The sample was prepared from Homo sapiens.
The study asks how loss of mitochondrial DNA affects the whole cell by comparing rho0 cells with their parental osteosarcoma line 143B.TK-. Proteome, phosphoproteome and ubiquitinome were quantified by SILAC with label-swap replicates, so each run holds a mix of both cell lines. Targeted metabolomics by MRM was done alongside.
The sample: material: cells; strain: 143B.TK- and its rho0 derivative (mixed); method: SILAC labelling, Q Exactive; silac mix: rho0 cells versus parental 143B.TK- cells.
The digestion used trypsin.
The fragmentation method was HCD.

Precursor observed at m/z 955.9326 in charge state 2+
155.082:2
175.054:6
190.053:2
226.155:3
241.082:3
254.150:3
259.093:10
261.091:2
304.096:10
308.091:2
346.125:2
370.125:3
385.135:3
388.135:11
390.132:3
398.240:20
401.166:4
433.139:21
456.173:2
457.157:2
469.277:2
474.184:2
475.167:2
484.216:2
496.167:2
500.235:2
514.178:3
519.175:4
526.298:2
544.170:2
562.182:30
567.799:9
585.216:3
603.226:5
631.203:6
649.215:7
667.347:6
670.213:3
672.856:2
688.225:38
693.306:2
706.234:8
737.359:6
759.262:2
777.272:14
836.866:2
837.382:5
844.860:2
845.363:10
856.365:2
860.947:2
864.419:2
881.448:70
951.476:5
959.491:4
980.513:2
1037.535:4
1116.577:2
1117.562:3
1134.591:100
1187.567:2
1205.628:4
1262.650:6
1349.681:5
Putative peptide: [+43.0058]-MEEESGAPGVPSGNGAPGPK
Probability: 0.99
PTMs: carbamylation on the N-terminus; Molecular formula: C78H123N23O31S; Theoretical neutral mass: 1909.8476 Da; Precursor mass error: +1.6 ppm; Cleavages seen: 13 of 19; Protein: Heterogeneous nuclear ribonucleoprotein M (HNRNPM, P52272); Position in protein: 18-37; Organism: Homo sapiens; Measured neutral mass: 1909.851 Da; Residues whose order the peaks leave open: P11-N14, P17-K20
Assignments:
y4+ 398.24
y5+ 469.28
y6+ 526.30
y10+ 881.45
y11+ 980.51
y12+ 1037.54
y13+ 1134.59
y13++ 567.80
y14+ 1205.63
y15+ 1262.65
y16+ 1349.68
b1+ 175.05
b2+ 304.10
b3+ 433.14
b4+ 562.18
b5+ 649.22
b6+ 706.23
b7+ 777.27
y2-H2O+ 226.16
y10-NH3+ 864.42
y13-H2O+ 1116.58
y13-NH3+ 1117.56
b4-H2O+ 544.17
b5-H2O+ 631.20
b6-H2O+ 688.23
b7-H2O+ 759.26
int PG 155.08
int EE-H2O 241.08
int PGV 254.15
int EE 259.09
int EES 346.13
int EEE-H2O 370.13
int EEE 388.14
int EEES 475.17
int PSGNGA 484.22